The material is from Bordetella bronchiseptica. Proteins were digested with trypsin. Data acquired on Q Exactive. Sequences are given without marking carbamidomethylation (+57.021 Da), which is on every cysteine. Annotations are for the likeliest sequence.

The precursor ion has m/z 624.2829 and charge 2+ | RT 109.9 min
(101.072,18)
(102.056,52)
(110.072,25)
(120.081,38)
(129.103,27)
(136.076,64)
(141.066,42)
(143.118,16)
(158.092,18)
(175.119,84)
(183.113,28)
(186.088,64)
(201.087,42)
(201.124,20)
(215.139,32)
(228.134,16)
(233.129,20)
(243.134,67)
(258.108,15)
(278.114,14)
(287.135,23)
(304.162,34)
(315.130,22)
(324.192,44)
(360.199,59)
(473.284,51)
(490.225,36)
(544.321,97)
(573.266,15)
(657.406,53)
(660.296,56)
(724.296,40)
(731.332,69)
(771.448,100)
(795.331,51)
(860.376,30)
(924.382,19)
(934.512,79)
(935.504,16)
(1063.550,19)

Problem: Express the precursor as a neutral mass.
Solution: Evaluating 2 × (m/z − 1.00728) gives 1246.551 Da.

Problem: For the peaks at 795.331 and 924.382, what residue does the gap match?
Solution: It works out to 129.051, which fits glutamate (E) (residue mass 129.043).

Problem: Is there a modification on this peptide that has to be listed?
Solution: Yes, as follows: cyclisation to pyroglutamate on the N-terminus and oxidation on M7.

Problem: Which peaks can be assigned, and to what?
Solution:
101.072,imm Q
102.056,imm E
158.092,y1-NH3
175.119,y1
183.113,a2
287.135,y2-NH3
304.162,y2
324.192,b3
490.225,y4
573.266,y5-CH4SO
660.296,y6-CH4SO
724.296,y6
731.332,y7-CH4SO
795.331,y7
860.376,y8-CH4SO
924.382,y8

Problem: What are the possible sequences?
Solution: (-17.03)-QVLEASM(+15.99)GEER (very strong, 99%)
Probable second peptide in the scan: GGAEYNLALGQR/2 at m/z 624.82, with b3 186.088, b4 315.130, y3 360.199, y4 473.284, y5 544.321, y6 657.406, y7 771.448, y8 934.512, y9 1063.550